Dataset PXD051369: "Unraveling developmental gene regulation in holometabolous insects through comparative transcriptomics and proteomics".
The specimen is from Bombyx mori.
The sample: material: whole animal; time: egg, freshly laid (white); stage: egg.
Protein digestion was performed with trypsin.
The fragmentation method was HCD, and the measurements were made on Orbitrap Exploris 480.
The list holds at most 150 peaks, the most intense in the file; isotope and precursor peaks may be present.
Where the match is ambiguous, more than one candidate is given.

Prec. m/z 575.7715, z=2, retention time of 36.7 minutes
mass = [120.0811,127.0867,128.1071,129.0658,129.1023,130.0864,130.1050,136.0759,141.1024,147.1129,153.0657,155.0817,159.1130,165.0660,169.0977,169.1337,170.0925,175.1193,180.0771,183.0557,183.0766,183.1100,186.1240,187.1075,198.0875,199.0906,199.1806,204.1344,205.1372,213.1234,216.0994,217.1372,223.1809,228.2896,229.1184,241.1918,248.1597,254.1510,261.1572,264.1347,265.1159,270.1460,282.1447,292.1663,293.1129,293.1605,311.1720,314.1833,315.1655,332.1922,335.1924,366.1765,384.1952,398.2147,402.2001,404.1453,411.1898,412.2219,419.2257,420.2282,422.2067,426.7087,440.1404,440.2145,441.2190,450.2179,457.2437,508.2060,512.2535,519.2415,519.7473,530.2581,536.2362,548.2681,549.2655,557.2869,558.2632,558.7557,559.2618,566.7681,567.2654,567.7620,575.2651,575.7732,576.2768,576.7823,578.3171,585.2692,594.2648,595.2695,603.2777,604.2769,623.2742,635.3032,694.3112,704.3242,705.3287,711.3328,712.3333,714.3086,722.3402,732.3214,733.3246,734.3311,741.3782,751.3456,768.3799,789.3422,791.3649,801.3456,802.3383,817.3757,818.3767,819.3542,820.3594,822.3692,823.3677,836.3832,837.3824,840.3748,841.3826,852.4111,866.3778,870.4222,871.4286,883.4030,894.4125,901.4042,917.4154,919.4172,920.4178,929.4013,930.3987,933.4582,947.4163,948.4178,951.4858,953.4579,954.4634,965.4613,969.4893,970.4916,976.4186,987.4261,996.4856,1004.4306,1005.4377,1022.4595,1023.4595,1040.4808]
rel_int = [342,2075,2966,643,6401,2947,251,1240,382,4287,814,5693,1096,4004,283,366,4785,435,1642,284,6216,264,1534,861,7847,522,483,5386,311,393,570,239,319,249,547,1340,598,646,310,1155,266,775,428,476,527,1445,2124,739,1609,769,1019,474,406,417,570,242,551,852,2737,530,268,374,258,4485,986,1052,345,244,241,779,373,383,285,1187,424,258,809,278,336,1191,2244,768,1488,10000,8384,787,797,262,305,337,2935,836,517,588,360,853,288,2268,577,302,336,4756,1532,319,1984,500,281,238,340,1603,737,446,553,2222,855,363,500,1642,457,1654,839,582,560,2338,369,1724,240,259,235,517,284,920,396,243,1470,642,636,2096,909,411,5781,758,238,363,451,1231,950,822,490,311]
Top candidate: QS(-h2o)LEYESQGK (prob. 0.90)
Precursor error: -1.5 ppm
Share of listed intensity explained: 61%
Bond coverage: 8 of 9
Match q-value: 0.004
Measured neutral mass: 1149.528 Da
Matched peaks: y1+ 147.1129, y2+ 204.1344, y3+ 332.1922, y4+ 419.2257, y5+ 548.2681, y6+ 711.3328, y7+ 840.3748, y8+ 953.4579, b2+ 198.0875, b3+ 311.1720, b4+ 440.2145, b5+ 603.2777, b6+ 732.3214, b7+ 819.3542, b8+ 947.4163, b9+ 1004.4306, y1-H2O+ 129.1023, y1-NH3+ 130.0864, y2-H2O+ 186.1240, y2-NH3+ 187.1075, y3-H2O+ 314.1833, y3-NH3+ 315.1655, y4-NH3+ 402.2001, y5-H2O+ 530.2581, y6-NH3+ 694.3112, y7-H2O+ 822.3692, b2-H2O+ 180.0771, b3-H2O+ 293.1605, b4-H2O+ 422.2067, b5-H2O+ 585.2692, b6-H2O+ 714.3086, b7-H2O+ 801.3456, b8-H2O+ 929.4013, a2+ 170.0925, a4+ 412.2219, a6+ 704.3242, a8+ 919.4172, precursor-H2O++ 566.7681, precursor-NH3++ 567.2654, precursor++ 575.7732, SQ internal 216.0994, EY internal 293.1129, YESQ internal 508.2060, Y immonium 136.0759, y1-H2O+ iso1 130.1050, b2+ iso1 199.0906, y2+ iso1 205.1372, y4+ iso1 420.2282, b4+ iso1 441.2190, precursor-NH3++ iso1 567.7620, precursor++ iso1 576.2768, precursor++ iso2 576.7823, b5+ iso1 604.2769, a6+ iso1 705.3287, y6+ iso1 712.3333, b6+ iso1 733.3246, b6+ iso2 734.3311, b7+ iso1 820.3594, y7+ iso1 841.3826, a8+ iso1 920.4178, b8-H2O+ iso1 930.3987, b8+ iso1 948.4178, y8+ iso1 954.4634, b9+ iso1 1005.4377